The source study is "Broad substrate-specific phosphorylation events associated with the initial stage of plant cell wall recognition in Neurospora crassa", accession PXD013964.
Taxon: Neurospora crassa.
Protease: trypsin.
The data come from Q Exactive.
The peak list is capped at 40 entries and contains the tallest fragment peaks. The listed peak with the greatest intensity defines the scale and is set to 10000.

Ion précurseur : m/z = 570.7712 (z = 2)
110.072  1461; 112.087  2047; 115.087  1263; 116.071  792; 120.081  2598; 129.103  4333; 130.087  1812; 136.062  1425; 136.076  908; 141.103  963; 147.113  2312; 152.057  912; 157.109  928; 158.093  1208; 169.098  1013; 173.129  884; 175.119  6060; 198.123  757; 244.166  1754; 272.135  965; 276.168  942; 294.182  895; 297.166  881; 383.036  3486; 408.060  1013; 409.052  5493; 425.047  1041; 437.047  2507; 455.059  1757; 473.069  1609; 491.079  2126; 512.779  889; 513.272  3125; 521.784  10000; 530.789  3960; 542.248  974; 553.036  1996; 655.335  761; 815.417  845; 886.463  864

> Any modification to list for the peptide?
Yes. Modification entry: phosphorylation on S3.

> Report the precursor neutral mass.
It comes to 1139.528 Da, via (m/z − 1.00728) × 2.

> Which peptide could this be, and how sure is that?
- RAS[Phospho]MNIVNR | 99%

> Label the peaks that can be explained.
112.087: R-NH3 immonium | 157.109: y1-H2O | 158.093: y1-NH3 | 175.119: y1 | 272.135: y2-NH3 | 297.166: b3-H3PO4 | 521.784: precursor-H3PO4 2+ | 542.248: b5-H3PO4 | 655.335: b6-H3PO4 | 815.417: y7-H3PO4 | 886.463: y8-H3PO4

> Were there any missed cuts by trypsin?
The enzyme failed to cut after R1, giving a count of 1.

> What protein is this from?
Phosphoinositide phospholipase C (NCU01266, Q7S7C6), residues 193 to 201.